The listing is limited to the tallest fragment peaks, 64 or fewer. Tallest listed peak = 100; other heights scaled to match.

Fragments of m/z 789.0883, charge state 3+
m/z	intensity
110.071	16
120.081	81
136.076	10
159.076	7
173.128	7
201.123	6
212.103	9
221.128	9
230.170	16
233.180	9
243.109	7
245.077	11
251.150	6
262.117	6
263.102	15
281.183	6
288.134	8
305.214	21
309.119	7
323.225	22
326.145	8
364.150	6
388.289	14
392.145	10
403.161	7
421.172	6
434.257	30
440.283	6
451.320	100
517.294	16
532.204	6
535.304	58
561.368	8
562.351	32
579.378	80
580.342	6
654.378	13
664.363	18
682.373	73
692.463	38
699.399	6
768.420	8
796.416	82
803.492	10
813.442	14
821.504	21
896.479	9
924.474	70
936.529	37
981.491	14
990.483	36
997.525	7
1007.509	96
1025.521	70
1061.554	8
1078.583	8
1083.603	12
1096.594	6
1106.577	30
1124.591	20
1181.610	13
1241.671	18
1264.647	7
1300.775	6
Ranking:
  [TMTpro]-ETFNQTVGTFDELQK[TMTpro]: 99%
PTMs: a TMTpro tag on the N-terminus and a TMTpro tag on K15
Monoisotopic mass: 2364.2458 Da
Matched intensity: 82%
Cleavages seen: 14 of 14
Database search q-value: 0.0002
Source protein: cGMP-dependent protein kinase 2 (Prkg2, Q64595)
Species: Rattus norvegicus
Residues the ladder does not order: none
What each peak is:
Imm-F: 120.081
internal GT: 159.076
internal TV-CO: 173.128
internal TV: 201.123
internal NQ: 243.109
internal DE: 245.077
internal FN: 262.117
internal FD: 263.102
whole tag: 305.214
internal TFD: 364.150
internal FDE: 392.145
internal GTFD: 421.172
b1+: 434.257
y1+: 451.320
b2-H2O+: 517.294
b2+: 535.304
y2-H2O+: 561.368
y2-NH3+: 562.351
y2+: 579.378
a3+: 654.378
b3-H2O+: 664.363
b3+: 682.373
y3+: 692.463
a4+: 768.420
b4+: 796.416
y4-H2O+: 803.492
y4+: 821.504
a5+: 896.479
b5+: 924.474
y5+: 936.529
a6+: 997.525
b6-H2O+: 1007.509
b6+: 1025.521
y6+: 1083.603
a7+: 1096.594
b7-H2O+: 1106.577
b7+: 1124.591
b8+: 1181.610
y8+: 1241.671
b9-H2O+: 1264.647

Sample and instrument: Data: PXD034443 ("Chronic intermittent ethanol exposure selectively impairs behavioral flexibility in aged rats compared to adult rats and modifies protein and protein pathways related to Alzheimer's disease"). Origin (species): Rattus norvegicus. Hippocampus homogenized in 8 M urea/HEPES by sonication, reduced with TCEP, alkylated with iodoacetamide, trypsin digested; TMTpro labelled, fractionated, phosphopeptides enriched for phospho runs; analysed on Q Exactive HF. Sample conditions: material: hippocampus; time: aged (70 weeks old at start); tmt mix: ethanol gavage and water gavage rats; fraction: 22. Protease: trypsin. Instrument: Q Exactive HF.